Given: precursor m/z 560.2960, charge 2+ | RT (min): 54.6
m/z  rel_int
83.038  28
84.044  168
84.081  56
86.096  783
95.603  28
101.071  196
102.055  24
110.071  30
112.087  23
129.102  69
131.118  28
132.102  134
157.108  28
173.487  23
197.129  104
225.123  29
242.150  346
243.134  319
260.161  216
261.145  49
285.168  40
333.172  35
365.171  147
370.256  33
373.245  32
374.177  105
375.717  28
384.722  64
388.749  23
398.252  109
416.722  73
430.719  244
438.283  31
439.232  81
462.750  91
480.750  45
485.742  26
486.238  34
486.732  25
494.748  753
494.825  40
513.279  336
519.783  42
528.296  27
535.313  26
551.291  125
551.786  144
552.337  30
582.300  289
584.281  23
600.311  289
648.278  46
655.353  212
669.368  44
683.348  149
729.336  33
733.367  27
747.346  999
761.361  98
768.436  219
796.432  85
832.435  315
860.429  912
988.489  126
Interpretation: RQLDSM[Oxidation]IQL
Posterior probability: 0.99
Next best: nothing close
Mass error: +1.8 ppm
Cleavages seen: 7 of 8
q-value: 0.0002
Species: Homo sapiens
Precursor neutral mass: 1118.577 Da
Residues whose order the peaks leave open: R1-Q2
Peak labels: [(84.044, "imm(Q-NH3)"), (86.096, "imm(L/I)"), (101.071, "imm(Q)"), (112.087, "imm(R-NH3)"), (132.102, "y1"), (242.150, "y2-H2O"), (243.134, "y2-NH3"), (260.161, "y2"), (285.168, "b2"), (365.171, "b6-H2O 2+"), (370.256, "a3"), (373.245, "y3"), (374.177, "b6 2+"), (398.252, "b3"), (430.719, "b7 2+"), (485.742, "b8-H2O 2+"), (486.238, "b8-NH3 2+"), (494.748, "b8 2+"), (513.279, "b4"), (528.296, "precursor-CH4SO 2+"), (551.291, "precursor-H2O 2+"), (551.786, "precursor-NH3 2+"), (582.300, "b5-H2O"), (600.311, "b5"), (683.348, "b6-CH4SO"), (729.336, "b6-H2O"), (747.346, "b6"), (796.432, "b7-CH4SO"), (832.435, "a7"), (860.429, "b7"), (988.489, "b8")]

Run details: Organism of origin: Homo sapiens. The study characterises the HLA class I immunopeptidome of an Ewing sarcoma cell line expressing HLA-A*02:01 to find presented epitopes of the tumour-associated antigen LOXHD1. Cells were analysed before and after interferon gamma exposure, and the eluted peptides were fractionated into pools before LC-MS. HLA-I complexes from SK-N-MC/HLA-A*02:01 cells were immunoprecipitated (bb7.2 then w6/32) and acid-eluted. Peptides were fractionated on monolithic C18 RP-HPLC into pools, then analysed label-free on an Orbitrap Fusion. The sample: run type: fraction series; strain: SK-N-MC expressing HLA-A*02:01; material: cells; health: Ewing sarcoma; treatment: interferon gamma; dose: 100 IU/mL; time: 24 h; extract: HLA class I peptides (bb7.2 immunoprecipitation); fraction: 4. These peptides were analyzed without prior protease digestion. Note that the data were acquired on Orbitrap Fusion with HCD fragmentation.